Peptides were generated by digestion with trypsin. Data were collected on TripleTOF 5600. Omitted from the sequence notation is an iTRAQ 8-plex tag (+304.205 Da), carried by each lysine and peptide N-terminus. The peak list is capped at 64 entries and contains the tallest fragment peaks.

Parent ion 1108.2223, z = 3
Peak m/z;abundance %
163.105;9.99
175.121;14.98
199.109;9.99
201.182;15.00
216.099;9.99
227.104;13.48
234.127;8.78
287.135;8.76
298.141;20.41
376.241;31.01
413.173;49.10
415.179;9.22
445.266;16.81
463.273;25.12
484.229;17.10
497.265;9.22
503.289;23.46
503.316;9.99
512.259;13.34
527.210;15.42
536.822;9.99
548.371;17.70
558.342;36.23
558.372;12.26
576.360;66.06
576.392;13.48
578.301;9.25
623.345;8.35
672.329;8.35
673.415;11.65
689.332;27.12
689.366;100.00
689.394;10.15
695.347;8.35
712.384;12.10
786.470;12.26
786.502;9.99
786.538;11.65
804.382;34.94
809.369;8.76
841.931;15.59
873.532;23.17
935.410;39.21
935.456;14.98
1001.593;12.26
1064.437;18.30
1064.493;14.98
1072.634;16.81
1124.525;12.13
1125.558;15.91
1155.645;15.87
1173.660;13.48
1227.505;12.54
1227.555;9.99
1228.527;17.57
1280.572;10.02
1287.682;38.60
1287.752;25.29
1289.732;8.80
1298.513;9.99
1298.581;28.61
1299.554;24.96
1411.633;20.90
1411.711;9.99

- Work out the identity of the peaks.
    175.121 y1
  199.109 internal PE-CO
  216.099 internal SQ
  227.104 internal PE
  287.135 internal SQA
  298.141 internal PEA
  415.179 internal EADV
  445.266 b2-H2O
  463.273 b2
  503.289 y4
  548.371 a3
  576.360 b3
  672.329 y6-NH3
  673.415 b4
  689.366 y6
  786.502 b5
  804.382 y7
  873.532 b6
  935.410 y8
  1001.593 b7
  1072.634 b8
  1155.645 b9-H2O
  1173.660 b9
  1227.555 y10
  1280.572 y11-H2O
  1298.581 y11
  1411.633 y12

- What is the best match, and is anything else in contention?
  ASIPLSQATNPEADVLLAYEMN[+0.9840]GETLNR, probability 0.99

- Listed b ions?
  b2, b3, b4, b5, b6, b7, b8 and b9.